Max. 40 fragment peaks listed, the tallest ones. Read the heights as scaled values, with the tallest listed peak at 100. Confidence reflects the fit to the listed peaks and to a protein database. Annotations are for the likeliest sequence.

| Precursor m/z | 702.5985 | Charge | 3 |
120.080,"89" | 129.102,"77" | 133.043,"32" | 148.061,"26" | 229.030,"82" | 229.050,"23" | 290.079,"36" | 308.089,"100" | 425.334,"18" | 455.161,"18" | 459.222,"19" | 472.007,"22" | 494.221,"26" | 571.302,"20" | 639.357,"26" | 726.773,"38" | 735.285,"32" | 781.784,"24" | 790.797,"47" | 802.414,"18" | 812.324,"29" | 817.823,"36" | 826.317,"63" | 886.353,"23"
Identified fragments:
148.061,y1 +E
308.089,y2 +C[Carbamidomethyl]
455.161,y3 +F
494.221,b4
726.773,b13^2
790.797,b14^2 +Q
826.317,b15^2 +A
290.079,y2-18
781.784,b14-18^2
120.080,Imm-F
133.043,Imm-C(cam)
Rank 1: KYSDASDC[Carbamidomethyl]HGEDSQAFC[Carbamidomethyl]E
How sure: 0.90
PTMs: carbamidomethylation on C8 and carbamidomethylation on C17
Molecular formula: C84H120N24O36S2
Monoisotopic mass: 2104.7738 Da
Mass error: -0.1 ppm
Bond coverage: 6 of 17
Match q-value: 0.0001
Protein: Alpha-2-macroglobulin (A2M, P01023)
Residues whose order the peaks leave open: K1-D4, A5-S13

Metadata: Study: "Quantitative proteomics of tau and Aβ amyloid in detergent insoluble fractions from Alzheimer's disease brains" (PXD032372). The biological material was derived from Homo sapiens. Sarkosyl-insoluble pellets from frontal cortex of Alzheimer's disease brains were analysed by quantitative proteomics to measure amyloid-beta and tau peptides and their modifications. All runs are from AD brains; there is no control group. Sample details: material: frontal cortex; clinical group: Alzheimer's disease. The digestion used Lys-N. The measurements used Orbitrap Eclipse as the mass spectrometer and HCD for fragmentation.